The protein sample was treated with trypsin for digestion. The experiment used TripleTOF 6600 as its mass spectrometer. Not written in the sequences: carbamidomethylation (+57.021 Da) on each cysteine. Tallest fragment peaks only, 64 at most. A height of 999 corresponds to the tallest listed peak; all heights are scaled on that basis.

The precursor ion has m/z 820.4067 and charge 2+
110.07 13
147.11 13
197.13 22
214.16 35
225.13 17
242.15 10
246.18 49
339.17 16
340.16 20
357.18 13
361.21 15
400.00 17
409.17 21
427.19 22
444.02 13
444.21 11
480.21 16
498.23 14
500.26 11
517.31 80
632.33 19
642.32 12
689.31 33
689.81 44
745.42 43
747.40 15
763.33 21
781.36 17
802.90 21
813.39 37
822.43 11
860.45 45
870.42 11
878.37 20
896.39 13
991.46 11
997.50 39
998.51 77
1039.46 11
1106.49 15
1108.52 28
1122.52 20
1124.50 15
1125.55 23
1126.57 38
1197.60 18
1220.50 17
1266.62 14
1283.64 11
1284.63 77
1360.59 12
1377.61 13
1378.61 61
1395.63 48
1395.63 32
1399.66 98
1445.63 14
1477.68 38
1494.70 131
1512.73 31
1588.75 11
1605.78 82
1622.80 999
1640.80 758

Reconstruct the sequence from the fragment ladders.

The neutral mass is 1638.799 Da for the 2+ precursor at m/z 820.4067.

y series, C-terminal end first, starting from the mass of water plus a proton (19.018):
y1 147.11: +128.09 = K
y2 246.18: +99.07 = V
y3 361.21: +115.03 = D
y4 517.31: +156.10 = R
y5 632.33: +115.02 = D
y6 745.42: +113.09 = L/I
y7 860.45: +115.03 = D
y8 997.50: +137.05 = H
y9 1125.55: +128.05 = Q
y? 1283.64: +158.09 = an unread stretch
From: last y ion; to: whole peptide (MH+); difference: 356.17 = an unread stretch

b ions: N-terminus first, starting mass one proton (1.007):
b2 242.15: +241.14 = a gap, perhaps L/I + Q
b3 357.18: +115.03 = D
b4 444.21: +87.03 = S

Between the cleavages of b 444.21 and y 1125.55, by the precursor mass: 71.05 = A

Result: [241.14]DSAQHDLDRDVK, incomplete where a mass is shown. Leu and Ile weigh the same, so both are written L.

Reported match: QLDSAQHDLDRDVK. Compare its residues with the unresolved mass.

- QL: calculated 241.143, observed 241.14
Whole peptide: calculated 1638.796 Da, measured 1638.799.

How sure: 99%
Identified fragments: 147.11 (y1) | 246.18 (y2) | 361.21 (y3) | 517.31 (y4) | 632.33 (y5) | 745.42 (y6) | 860.45 (y7) | 997.50 (y8) | 1125.55 (y9) | 1283.64 (y11) | 642.32 (y11^2) | 242.15 (b2) | 357.18 (b3) | 444.21 (b4) | 1494.70 (y13-NH3) | 225.13 (b2-NH3) | 339.17 (b3-H2O) | 427.19 (b4-NH3) | 763.33 (b7-NH3) | 1377.61 (b12-NH3) | 689.31 (b12-NH3^2) | 214.16 (a2) | 110.07 (imm(H)) | 689.81 (b12-NH3^2+i)